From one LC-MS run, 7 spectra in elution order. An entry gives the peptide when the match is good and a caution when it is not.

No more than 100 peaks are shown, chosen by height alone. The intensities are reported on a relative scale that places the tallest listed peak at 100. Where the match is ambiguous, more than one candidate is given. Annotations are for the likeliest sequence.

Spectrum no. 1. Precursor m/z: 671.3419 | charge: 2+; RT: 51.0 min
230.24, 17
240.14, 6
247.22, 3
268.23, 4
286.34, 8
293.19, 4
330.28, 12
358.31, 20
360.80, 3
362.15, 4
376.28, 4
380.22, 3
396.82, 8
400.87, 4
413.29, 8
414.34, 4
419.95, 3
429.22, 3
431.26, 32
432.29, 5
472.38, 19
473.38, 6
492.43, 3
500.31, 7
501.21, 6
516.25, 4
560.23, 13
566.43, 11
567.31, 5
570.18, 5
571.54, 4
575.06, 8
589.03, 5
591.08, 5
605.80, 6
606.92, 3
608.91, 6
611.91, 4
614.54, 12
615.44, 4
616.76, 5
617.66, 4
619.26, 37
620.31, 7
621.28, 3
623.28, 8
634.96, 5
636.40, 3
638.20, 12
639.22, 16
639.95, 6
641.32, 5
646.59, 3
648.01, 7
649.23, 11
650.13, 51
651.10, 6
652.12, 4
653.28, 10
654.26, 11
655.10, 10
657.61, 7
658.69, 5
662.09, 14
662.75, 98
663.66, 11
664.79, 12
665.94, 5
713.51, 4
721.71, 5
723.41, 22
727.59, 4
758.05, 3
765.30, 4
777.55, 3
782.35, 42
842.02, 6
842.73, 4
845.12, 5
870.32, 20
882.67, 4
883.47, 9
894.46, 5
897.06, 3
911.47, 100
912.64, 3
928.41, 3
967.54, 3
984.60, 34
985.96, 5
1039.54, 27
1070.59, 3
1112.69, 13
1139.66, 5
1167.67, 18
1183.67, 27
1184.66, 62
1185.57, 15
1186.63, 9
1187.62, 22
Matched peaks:
mz,ion
431.26,y3
560.23,y4
723.41,y5
870.32,y6
984.60,y7
358.31,b1
472.38,b2
619.26,b3
782.35,b4
911.47,b5
1039.54,b6
1167.67,b7
413.29,y3-H2O
967.54,y7-NH3
894.46,b5-NH3
330.28,a1
883.47,a5
662.75,precursor-H2O(2+)
432.29,y3 13C
473.38,b2 13C
620.31,b3 13C
912.64,b5 13C
Ranked matches:
#1 (tmt)-QNFYEQQR, 99%
Modifications: a TMT 6/10/11-plex tag on the N-terminus
Calculated mass: 1340.6676 Da
Error: +1.2 ppm
Protein match: Uncharacterized protein (PAPYR_3081, A0ABQ8UNS4)

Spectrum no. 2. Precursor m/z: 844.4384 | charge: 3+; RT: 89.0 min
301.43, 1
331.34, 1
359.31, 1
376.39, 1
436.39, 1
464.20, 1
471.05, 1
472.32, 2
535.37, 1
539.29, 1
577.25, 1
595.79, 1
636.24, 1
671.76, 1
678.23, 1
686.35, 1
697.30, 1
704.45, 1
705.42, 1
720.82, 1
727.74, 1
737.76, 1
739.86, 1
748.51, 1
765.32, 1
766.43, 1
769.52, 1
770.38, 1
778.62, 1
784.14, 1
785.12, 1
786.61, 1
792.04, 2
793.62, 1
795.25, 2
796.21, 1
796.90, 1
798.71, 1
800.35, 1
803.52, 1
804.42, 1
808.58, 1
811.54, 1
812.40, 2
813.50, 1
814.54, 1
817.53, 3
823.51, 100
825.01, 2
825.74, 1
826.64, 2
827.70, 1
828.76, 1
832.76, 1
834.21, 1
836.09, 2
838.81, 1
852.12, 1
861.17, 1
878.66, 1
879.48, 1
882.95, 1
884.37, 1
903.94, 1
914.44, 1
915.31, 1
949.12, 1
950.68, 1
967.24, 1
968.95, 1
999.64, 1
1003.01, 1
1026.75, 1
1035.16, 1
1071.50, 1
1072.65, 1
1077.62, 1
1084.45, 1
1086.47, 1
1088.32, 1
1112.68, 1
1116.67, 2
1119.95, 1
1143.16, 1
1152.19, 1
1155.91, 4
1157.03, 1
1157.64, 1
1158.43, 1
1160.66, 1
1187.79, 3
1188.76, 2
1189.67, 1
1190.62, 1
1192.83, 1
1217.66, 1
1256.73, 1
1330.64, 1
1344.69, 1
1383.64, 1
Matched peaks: no ion series assigned
Ranked matches:
#1 (tmt)-AYATELAQLC(cam)SSM(ox)RPGSSK(tmt), 60%

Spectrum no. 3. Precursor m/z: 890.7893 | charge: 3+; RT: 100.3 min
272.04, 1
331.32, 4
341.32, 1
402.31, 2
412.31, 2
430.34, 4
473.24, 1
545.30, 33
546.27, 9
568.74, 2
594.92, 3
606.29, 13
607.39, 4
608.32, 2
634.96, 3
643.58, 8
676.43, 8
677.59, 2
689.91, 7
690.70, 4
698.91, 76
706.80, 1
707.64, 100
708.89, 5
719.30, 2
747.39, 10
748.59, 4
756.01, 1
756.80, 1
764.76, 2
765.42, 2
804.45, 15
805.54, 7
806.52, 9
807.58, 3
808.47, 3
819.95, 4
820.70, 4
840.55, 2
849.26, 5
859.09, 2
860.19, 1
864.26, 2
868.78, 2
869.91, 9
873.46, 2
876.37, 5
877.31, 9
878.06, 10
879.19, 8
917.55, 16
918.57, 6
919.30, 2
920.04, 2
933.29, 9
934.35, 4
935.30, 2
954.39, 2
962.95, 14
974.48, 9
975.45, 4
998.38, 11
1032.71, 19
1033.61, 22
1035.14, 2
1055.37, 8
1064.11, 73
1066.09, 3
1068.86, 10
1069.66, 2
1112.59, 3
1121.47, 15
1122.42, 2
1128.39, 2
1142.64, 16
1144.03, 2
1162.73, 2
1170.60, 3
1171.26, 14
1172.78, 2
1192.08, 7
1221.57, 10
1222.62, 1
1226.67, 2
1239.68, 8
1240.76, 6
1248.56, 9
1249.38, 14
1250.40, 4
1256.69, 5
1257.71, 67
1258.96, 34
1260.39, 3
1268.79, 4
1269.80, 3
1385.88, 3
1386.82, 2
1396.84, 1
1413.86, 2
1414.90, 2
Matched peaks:
mz,ion
606.29,y5
806.52,y7
594.92,y10(2+)
643.58,y11(2+)
707.64,y12(2+)
877.31,y16(2+)
962.95,y18(2+)
998.38,y19(2+)
1121.47,y21(2+)
331.32,b1
430.34,b2
545.30,b3
676.43,b4
747.39,b5
804.45,b6
917.55,b7
974.48,b8
1142.64,b10
1257.71,b11
819.95,b14(2+)
933.29,b16(2+)
1068.86,b19(2+)
1248.56,b22(2+)
1032.71,y9 or b18(2+)
1239.68,b11-H2O or b22-H2O(2+)
546.27,b3 13C
607.39,y5 13C
677.59,b4 13C
805.54,b6 13C
807.58,y7 13C
918.57,b7 13C
975.45,b8 13C
Ranked matches:
#1 (tmt)-TVDMAGIGPADQPRPEAEAFVNR, 99%
Modifications: a TMT 6/10/11-plex tag on the N-terminus
Calculated mass: 2669.3434 Da
Error: +1.0 ppm
Protein match: F-box domain-containing protein (PAPYR_180, A0ABQ8UV29)

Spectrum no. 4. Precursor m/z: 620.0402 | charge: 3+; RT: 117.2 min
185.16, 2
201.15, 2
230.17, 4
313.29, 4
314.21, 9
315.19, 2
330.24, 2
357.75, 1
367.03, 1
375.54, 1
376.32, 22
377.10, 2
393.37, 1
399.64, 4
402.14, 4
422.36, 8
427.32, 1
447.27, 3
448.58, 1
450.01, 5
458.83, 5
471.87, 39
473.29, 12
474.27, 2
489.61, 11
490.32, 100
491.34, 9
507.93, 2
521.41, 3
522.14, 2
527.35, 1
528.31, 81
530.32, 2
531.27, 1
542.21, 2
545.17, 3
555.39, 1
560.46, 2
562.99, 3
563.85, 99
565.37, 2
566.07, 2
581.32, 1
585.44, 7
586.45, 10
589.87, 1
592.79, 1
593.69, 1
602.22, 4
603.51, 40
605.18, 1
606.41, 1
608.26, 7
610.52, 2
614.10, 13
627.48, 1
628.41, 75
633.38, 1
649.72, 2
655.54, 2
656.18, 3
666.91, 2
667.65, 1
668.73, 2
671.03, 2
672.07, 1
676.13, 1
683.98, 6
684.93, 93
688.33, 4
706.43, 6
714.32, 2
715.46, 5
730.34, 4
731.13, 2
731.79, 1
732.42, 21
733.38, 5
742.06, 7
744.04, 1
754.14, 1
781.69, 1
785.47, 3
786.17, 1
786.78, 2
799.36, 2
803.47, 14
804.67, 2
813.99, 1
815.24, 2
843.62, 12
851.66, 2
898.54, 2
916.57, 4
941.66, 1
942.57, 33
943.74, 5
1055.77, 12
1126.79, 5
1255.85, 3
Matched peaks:
mz,ion
376.32,y1
490.32,y2
603.51,y3
732.42,y4
803.47,y5
916.57,y6
458.83,y6(2+)
730.34,b5
843.62,b6
422.36,b6(2+)
942.57,b7
471.87,b7(2+)
1055.77,b8
1126.79,b9
563.85,b9(2+)
1255.85,b10
628.41,b10(2+)
684.93,b11(2+)
742.06,b12(2+)
473.29,y2-NH3
585.44,y3-H2O
586.45,y3-NH3
715.46,y4-NH3
785.47,y5-H2O
898.54,y6-H2O
528.31,b3 or b8(2+)
474.27,y2-NH3 13C
491.34,y2 13C
733.38,y4 13C
943.74,b7 13C
Ranked matches:
#1 (tmt)-VAQSDLVLAEINK(tmt), 99%
Modifications: a TMT 6/10/11-plex tag on the N-terminus and a TMT 6/10/11-plex tag on K13
Calculated mass: 1857.0977 Da
Error: +0.6 ppm
Protein match: Dynein heavy chain, cytoplasmic (PAPYR_1884, A0ABQ8UVI2)

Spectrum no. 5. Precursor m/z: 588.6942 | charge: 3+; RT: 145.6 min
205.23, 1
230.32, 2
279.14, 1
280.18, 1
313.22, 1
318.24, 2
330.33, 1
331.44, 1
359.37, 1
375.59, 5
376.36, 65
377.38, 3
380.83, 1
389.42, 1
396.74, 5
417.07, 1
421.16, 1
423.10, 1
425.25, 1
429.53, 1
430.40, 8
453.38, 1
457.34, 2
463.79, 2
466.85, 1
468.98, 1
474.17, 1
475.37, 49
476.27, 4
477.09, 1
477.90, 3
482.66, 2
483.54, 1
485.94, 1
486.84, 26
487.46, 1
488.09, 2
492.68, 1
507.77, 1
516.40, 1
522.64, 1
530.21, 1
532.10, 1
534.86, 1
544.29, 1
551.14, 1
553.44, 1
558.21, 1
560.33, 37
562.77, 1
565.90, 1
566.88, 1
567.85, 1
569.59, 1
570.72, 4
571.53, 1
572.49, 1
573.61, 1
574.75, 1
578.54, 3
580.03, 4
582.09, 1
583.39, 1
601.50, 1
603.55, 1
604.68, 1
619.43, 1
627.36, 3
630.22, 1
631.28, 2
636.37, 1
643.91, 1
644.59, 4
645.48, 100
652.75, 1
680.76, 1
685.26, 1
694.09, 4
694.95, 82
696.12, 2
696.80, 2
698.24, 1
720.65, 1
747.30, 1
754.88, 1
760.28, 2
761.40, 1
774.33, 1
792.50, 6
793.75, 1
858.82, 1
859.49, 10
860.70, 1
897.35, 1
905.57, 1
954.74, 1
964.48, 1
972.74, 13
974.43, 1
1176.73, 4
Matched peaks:
mz,ion
376.36,y1
475.37,y2
645.48,y4
792.50,y5
396.74,y5(2+)
859.49,b6
972.74,b7
486.84,b7(2+)
1176.73,b9
694.95,b11(2+)
457.34,y2-H2O
477.90,b7-H2O(2+)
580.03,b9-H2O(2+)
560.33,b8(2+) or y8(2+)
377.38,y1 13C
476.27,y2 13C
Ranked matches:
#1 (tmt)-SLNTDVLFGLVK(tmt), 99%
Modifications: a TMT 6/10/11-plex tag on the N-terminus and a TMT 6/10/11-plex tag on K12
Calculated mass: 1763.0599 Da
Error: +0.5 ppm
Protein match: Pre-mRNA-splicing factor ATP-dependent RNA helicase PRP16 (PAPYR_1186, A0ABQ8USB4)

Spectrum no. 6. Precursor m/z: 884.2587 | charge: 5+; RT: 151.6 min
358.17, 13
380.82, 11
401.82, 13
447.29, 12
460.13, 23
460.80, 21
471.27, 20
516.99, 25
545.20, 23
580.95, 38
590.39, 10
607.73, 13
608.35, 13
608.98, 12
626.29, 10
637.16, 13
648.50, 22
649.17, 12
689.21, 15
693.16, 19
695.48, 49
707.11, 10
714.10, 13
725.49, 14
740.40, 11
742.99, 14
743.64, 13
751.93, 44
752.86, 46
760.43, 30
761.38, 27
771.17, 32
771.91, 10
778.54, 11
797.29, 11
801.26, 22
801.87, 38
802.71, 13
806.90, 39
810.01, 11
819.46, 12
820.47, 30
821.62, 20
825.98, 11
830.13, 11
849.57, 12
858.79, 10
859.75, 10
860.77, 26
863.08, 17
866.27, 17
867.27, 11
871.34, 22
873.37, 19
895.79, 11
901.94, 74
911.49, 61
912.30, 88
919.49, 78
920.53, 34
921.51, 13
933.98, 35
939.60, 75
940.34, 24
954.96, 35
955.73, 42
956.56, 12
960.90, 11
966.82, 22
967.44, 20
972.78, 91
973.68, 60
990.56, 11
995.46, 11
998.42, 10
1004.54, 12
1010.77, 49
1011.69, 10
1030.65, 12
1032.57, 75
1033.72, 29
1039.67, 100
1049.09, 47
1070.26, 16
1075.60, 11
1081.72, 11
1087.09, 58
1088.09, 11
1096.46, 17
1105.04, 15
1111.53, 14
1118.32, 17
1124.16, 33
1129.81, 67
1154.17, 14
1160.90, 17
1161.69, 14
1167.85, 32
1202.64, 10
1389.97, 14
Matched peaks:
mz,ion
447.29,y2
778.54,y4
849.57,y5
714.10,y10(2+)
771.17,y11(2+)
911.49,y14(2+)
1096.46,y18(2+)
939.60,y24(3+)
972.78,y25(3+)
820.47,b5
919.49,b6
1032.57,b7
760.43,y4-H2O
821.62,b5 13C
920.53,b6 13C
1033.72,b7 13C
Ranked matches:
#1 (tmt)-TDC(cam)TLVIGANDIVNPDALDNPASPIANMPVIHAW(ox)EAK(tmt), 65%
#2 (tmt)-TDC(cam)TLVIGANDIVNPDALDNPASPIANM(ox)PVIHAWEAK(tmt), 30%
Too few site-determining ions to place the modification firmly.
Protein match: NAD(P) transhydrogenase, mitochondrial (PAPYR_8461, B0F474)

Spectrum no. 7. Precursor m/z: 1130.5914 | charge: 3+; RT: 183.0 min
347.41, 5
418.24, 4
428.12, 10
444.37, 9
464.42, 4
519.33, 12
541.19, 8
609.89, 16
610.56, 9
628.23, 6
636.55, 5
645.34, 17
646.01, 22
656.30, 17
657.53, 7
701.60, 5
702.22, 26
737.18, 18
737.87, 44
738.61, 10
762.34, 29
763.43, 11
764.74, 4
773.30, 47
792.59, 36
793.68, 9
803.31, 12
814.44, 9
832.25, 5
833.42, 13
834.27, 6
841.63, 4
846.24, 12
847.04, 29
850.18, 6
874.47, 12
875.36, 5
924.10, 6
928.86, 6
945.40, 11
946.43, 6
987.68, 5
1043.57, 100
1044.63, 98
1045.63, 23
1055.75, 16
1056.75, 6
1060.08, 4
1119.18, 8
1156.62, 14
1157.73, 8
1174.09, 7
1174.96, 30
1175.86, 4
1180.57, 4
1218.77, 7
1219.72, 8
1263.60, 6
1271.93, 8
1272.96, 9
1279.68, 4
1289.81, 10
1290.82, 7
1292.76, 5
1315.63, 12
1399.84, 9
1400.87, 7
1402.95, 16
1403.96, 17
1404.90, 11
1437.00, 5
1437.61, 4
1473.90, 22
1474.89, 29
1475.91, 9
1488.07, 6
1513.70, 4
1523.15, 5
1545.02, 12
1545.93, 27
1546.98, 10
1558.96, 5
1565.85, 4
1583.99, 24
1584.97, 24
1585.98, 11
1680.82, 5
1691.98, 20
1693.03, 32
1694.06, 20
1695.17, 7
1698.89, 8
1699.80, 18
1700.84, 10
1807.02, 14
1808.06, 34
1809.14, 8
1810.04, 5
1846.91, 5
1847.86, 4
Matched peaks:
mz,ion
347.41,y3
418.24,y4
519.33,y5
762.34,y7
833.42,y8
1043.57,y10
1156.62,y11
1399.84,y14
1583.99,y16
792.59,y16(2+)
1698.89,y17
850.18,y17(2+)
444.37,b2
814.44,b6
1055.75,b8
1218.77,b9
609.89,b9(2+)
1289.81,b10
1402.95,b11
1545.02,b13
773.30,b13(2+)
1691.98,b14
1807.02,b15
1060.08,b19(2+)
1174.09,b21(2+)
1565.85,y16-H2O
1473.90,b12 or y29(2+)
763.43,y7 13C
834.27,y8 13C
1056.75,b8 13C
1157.73,y11 13C
1290.82,b10 13C
1400.87,y14 13C
1403.96,b11 13C
1584.97,y16 13C
Ranked matches:
#1 (tmt)-TLPSGELQYALAAFDPSGADIPLAGWTAATR, 99%
Modifications: a TMT 6/10/11-plex tag on the N-terminus
Calculated mass: 3388.7506 Da
Error: +0.5 ppm
Protein match: Uncharacterized protein (PAPYR_5575, A0ABQ8UHA3)

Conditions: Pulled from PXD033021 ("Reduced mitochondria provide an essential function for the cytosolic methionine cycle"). Source species: Paratrimastix pyriformis. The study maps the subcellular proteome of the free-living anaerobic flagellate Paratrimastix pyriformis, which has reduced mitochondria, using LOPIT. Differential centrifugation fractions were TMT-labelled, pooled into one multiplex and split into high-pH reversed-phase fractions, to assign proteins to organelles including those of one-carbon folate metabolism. Enzymatic digestion was performed using trypsin. These are CID spectra acquired on Orbitrap Fusion. Fragment m/z values are accurate only to about 0.5.